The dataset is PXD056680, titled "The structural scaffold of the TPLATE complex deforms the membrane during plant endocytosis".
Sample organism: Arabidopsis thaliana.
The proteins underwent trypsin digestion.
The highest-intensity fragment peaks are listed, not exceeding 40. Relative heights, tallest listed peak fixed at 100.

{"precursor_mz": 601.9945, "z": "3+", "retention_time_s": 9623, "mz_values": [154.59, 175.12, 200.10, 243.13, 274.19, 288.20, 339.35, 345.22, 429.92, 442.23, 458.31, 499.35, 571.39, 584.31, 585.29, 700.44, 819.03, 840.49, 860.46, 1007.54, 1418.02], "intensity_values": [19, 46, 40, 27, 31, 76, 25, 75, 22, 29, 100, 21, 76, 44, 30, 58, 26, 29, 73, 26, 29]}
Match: AQEILELFC(cam)ELIAVR, 0.99
Modified residues: carbamidomethylation on C9 | Calculated monoisotopic mass: 1802.9601 Da | Error: +0.9 ppm | Explained intensity: 65% | Backbone bonds with an ion: 10 of 14 | Observed mass: 1802.962 Da
Ion assignments:
175.12,y1
200.10,b2
243.13,int EI
274.19,y2
345.22,y3
442.23,b4
458.31,y4
571.39,y5
700.44,y6
860.46,y7
1007.54,y8